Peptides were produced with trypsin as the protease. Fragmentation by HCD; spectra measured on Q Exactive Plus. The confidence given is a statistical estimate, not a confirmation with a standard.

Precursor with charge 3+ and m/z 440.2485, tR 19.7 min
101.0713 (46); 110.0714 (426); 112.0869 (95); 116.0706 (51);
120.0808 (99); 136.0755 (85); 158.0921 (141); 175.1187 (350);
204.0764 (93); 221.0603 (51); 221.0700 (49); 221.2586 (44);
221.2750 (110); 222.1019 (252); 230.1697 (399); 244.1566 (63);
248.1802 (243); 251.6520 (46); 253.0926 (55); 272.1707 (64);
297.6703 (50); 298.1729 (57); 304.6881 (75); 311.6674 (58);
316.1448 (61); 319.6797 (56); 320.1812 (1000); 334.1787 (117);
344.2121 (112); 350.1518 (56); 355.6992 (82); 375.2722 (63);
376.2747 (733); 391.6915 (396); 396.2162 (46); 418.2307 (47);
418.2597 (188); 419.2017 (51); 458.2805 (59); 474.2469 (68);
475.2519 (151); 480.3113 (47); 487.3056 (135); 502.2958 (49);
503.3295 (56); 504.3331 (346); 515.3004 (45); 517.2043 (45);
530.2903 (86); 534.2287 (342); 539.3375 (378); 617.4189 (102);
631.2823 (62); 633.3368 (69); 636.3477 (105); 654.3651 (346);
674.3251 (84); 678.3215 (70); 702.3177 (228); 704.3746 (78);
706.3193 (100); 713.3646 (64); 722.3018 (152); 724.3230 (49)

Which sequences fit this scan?
RFDDPALQK(+229.16) 99%

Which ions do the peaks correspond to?
* 101.0713 = immonium Q
* 112.0869 = immonium R-NH3
* 120.0808 = immonium F
* 230.1697 = cleaved tag
* 244.1566 = y2-NH3²⁺
* 316.1448 = b5²⁺
* 376.2747 = y1
* 419.2017 = b3
* 487.3056 = y2-NH3
* 504.3331 = y2
* 517.2043 = b4-NH3
* 534.2287 = b4
* 617.4189 = y3
* 631.2823 = b5
* 674.3251 = a6
* 702.3177 = b6

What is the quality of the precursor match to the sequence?
Expected m/z 440.2487; deviation -0.5 ppm.

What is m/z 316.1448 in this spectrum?
The annotation at m/z 316.1448 is b5²⁺, which stands for the first 5 residues (RFDDP), charge 2+.

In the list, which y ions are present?
y1, y2 and y3.

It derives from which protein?
DUF3089 domain-containing protein (E8L03_10745, A0ABX6NFK3), residues 144 to 152; number of other genes with the same peptide: 1.